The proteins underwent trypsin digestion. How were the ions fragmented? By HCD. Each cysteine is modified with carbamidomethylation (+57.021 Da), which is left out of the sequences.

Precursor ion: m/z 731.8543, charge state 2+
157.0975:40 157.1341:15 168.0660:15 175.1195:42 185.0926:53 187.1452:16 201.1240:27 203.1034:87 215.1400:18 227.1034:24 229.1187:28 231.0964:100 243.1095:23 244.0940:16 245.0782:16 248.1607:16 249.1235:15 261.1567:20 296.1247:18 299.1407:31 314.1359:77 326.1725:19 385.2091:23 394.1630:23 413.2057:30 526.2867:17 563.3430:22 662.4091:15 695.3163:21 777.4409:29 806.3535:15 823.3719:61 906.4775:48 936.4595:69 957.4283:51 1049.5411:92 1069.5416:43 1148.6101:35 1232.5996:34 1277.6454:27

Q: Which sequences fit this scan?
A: TEYYEDVTTITK
Estimated probability: 0.99
Lower-ranked matches: none found

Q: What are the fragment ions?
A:
203.10 → a2
231.10 → b2
248.16 → y2
394.16 → b3
563.34 → y5
662.41 → y6
777.44 → y7
906.48 → y8
1069.54 → y9
1232.60 → y10